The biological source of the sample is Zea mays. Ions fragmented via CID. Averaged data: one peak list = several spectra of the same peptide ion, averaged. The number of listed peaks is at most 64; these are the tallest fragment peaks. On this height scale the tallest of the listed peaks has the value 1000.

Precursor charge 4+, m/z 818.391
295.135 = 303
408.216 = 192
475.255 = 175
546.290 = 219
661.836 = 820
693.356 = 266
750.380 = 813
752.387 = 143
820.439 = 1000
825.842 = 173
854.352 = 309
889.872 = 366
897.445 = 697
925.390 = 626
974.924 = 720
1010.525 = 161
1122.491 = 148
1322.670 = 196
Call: SPLDDDGHGTHTSSTAAGAAVPGASLFGFAAGTAR
Reliability: 0.90
PTMs: none | Formula: C139H212N42O50 | Calculated mass: 3269.5337 Da | Bonds covered: 11 of 34
Peak annotations:
295.135 = 303 = unassigned
408.216 = 192 = unassigned
475.255 = 175 = y5
546.290 = 219 = y6
661.836 = 820 = y14++
693.356 = 266 = y7
750.380 = 813 = y8
752.387 = 143 = unassigned
820.439 = 1000 = unassigned
825.842 = 173 = b17++
854.352 = 309 = b18++
889.872 = 366 = b19++
897.445 = 697 = y9
925.390 = 626 = b20++
974.924 = 720 = b21++
1010.525 = 161 = y10
1122.491 = 148 = unassigned
1322.670 = 196 = y14